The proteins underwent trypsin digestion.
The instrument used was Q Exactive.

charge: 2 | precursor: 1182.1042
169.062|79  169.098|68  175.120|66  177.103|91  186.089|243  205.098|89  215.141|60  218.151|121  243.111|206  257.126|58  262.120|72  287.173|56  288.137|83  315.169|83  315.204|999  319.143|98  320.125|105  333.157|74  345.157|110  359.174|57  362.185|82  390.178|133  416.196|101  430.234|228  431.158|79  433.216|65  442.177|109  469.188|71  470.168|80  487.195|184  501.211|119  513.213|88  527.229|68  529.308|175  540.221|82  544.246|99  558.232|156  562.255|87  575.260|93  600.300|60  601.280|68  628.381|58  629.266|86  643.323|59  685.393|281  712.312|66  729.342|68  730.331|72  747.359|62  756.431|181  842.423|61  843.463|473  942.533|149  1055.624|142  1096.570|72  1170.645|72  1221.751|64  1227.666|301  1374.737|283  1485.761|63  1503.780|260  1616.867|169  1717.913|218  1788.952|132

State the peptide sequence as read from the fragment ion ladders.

With m/z 1182.1042 and charge 2+, the precursor has a neutral mass of 2362.194 Da.

From a start of water plus a proton (19.018), the y ions read from the C-terminal end:
y2 218.151: +199.133 = possibly A + K (order not shown)
y3 315.204: +97.053 = P
y4 430.234: +115.030 = D
y 685.393: +255.159 = possibly R + V (order not shown)
y 756.431: +71.038 = A
y 843.463: +87.032 = S
y 942.533: +99.070 = V
y 1055.624: +113.091 = L/I
y 1170.645: +115.021 = D
y 1227.666: +57.021 = G
y 1374.737: +147.071 = F
y 1503.780: +129.043 = E
y 1616.867: +113.087 = L/I
y 1717.913: +101.046 = T
y 1788.952: +71.039 = A
MH+ exceeds the last y ion by 574.25, corresponding to a gap, left open

Beginning at a proton (1.007), read the b ions from the N-terminus:
b2 186.089: +185.082 = possibly A + N, or G + Q (order not shown)
b3 243.111: +57.022 = G
b4 390.178: +147.067 = F
b6 575.260: +185.082 = possibly A + N, or G + Q (order not shown)

Partial sequence: [gap 185.082]GF[gap 185.082]ATLEFGDLVSA[gap 255.159]DP[gap 199.133]. L stands for leucine or isoleucine, which have the same mass.

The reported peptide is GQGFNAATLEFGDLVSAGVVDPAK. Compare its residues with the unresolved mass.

The gap of 185.082 is GQ, calculated 185.080.
The gap of 185.082 is NA, calculated 185.080.
The gap of 255.159 is GVV, calculated 255.158.
The gap of 199.133 is AK, calculated 199.132.
Total: 2362.180 Da calculated, 2362.194 Da from the precursor.

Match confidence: 99%
Marked peaks:
315.20 → y3
843.46 → y9
1227.67 → y13
1374.74 → y14
685.39 → y7
1503.78 → y15
186.09 → b2
430.23 → y4
1717.91 → y17
243.11 → b3
487.20 → b5-NH3
756.43 → y8
1616.87 → y16
558.23 → b6-NH3
942.53 → y10
1055.62 → y11
390.18 → b4
1788.95 → y18
218.15 → y2
320.13 → internal-FGD
319.14 → internal-GFN
575.26 → b6
177.10 → internal-GF-CO
205.10 → internal-GF
629.27 → b7-NH3
315.17 → internal-VSAG
362.19 → a4
169.06 → b2-NH3
333.16 → internal-QGF
1170.65 → y12
262.12 → internal-FN
169.10 → internal-PA
729.34 → b8-H2O
1485.76 → y15-H2O
842.42 → b9-H2O
215.14 → internal-TL
257.13 → internal-NAA